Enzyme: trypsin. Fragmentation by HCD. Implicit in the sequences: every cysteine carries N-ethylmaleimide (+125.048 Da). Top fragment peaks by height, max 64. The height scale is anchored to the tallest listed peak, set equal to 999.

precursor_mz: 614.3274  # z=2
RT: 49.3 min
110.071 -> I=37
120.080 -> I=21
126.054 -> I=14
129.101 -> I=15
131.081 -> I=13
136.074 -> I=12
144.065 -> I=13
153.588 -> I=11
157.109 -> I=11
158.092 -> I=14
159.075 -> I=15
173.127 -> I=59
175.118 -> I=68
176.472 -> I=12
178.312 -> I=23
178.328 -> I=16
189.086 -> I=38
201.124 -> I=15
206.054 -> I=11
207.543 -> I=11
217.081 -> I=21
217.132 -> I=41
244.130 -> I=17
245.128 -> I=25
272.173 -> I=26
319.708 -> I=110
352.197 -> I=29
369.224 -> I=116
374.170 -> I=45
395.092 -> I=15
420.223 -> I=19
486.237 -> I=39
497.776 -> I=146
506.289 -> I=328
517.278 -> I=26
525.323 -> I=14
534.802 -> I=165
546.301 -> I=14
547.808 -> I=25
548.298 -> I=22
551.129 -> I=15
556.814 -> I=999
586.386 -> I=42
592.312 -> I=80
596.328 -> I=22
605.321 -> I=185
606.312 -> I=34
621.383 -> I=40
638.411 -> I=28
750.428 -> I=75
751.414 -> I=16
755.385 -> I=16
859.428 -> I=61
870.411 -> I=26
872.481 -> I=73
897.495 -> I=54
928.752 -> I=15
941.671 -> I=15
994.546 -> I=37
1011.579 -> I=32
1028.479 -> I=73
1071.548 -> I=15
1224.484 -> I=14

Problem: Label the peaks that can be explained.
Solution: {"imm F": 120.080, "y1-H2O": 157.109, "y1-NH3": 158.092, "y1": 175.118, "a2": 189.086, "b2": 217.081, "internal-PF-CO": 217.132, "internal-PF": 245.128, "y2": 272.173, "y5²⁺": 319.708, "y3-NH3": 352.197, "y3": 369.224, "internal-PFE": 374.170, "y8-NH3²⁺": 497.776, "y8²⁺": 506.289, "y4": 525.323, "internal-FEIR": 546.301, "y9-H2O²⁺": 547.808, "y9-NH3²⁺": 548.298, "y9²⁺": 556.814, "precursor-H2O²⁺": 605.321, "y5-NH3": 621.383, "y5": 638.411, "y6-NH3": 750.428, "b7": 859.428, "y7-NH3": 897.495, "y8-NH3": 994.546, "y8": 1011.579}

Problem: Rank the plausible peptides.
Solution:
- DTPFEIRPPR, 99%

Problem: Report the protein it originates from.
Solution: 28 kDa ribonucleo protein (FGENESH: predicted gene_5.186, A0A0K3CE30, Rhodotorula toruloides), residues 172 to 181.

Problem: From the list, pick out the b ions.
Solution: b2 and b7.

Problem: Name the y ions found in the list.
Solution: y1, y2, y3, y4, y5, y8 and y9.

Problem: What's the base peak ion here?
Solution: m/z 556.814 is y9²⁺: the last 9 residues (TPFEIRPPR), charge 2+.